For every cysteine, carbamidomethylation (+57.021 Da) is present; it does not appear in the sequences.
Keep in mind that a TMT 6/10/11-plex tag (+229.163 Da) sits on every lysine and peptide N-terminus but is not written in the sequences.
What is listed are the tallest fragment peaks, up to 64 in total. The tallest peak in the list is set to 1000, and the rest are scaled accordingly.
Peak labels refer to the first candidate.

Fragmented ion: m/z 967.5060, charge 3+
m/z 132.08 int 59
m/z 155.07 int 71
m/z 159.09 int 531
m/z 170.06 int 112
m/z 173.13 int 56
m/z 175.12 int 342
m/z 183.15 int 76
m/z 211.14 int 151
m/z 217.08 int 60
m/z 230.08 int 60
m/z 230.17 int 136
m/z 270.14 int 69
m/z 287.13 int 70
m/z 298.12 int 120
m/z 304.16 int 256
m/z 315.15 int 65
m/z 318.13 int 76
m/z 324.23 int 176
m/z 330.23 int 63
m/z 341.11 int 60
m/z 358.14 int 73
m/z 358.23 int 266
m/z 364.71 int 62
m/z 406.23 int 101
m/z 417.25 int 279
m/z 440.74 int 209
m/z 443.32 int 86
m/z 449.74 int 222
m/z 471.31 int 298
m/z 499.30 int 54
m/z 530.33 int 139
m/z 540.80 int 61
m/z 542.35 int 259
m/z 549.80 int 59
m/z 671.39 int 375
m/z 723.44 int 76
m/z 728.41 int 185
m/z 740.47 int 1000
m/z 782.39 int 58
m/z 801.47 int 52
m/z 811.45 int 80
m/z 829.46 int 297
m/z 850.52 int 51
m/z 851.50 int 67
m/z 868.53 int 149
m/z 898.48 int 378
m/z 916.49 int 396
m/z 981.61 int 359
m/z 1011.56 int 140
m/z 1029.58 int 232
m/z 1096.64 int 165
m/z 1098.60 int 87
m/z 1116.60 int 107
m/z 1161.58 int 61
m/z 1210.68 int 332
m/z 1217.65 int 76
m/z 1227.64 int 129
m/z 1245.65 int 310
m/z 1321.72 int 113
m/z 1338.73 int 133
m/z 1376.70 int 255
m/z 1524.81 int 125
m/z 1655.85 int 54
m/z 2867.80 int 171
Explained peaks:
  175.12 y1
  304.16 y2
  417.25 y3
  530.33 y4
  740.47 y6
  868.53 y7
  981.61 y8
  1096.64 y9
  1210.68 y10
  1338.73 y11
  1524.81 y12
  1655.85 y13
  358.23 b1
  471.31 b2
  542.35 b3
  671.39 b4
  728.41 b5
  829.46 b6
  916.49 b7
  1029.58 b8
  1116.60 b9
  1245.65 b10
  1376.70 b11
  287.13 y2-17
  723.44 y6-17
  850.52 y7-18
  851.50 y7-17
  1321.72 y11-17
  811.45 b6-18
  898.48 b7-18
  1011.56 b8-18
  1098.60 b9-18
  1227.64 b10-18
  330.23 a1
  443.32 a2
  801.47 a6
  1217.65 a10
  183.15 int(PL-28)
  211.14 int(PL)
  217.08 int(SE)
  230.08 int(ND)
  315.15 int(WQ)
  318.13 int(MW)
  324.23 int(PLL)
  358.14 int(QND)
  159.09 W immonium
  230.17 tag ion
Top hit: QIAEGTSISEMWQNDLQPLLIER
Estimated confidence: 0.99
Alternative assignments: none
Modifications: only the fixed ones | Formula: C124[13C]4H207N32[15N]O41S | Theoretical neutral mass: 2899.4952 Da | Explained intensity: 85% | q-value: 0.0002 | Organism: Homo sapiens | Neutral mass: 2899.496 Da

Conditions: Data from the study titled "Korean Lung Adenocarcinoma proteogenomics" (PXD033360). Sampled organism(s): Homo sapiens. Sample conditions: material: lung tissue; clinical group: never-smoker lung adenocarcinoma without EGFR or ALK alteration; extract: tryptic peptides, high-pH reversed-phase fraction, global proteome; fraction: 13. The sample was digested using trypsin. Acquisition details: instrument Q Exactive, fragmentation HCD.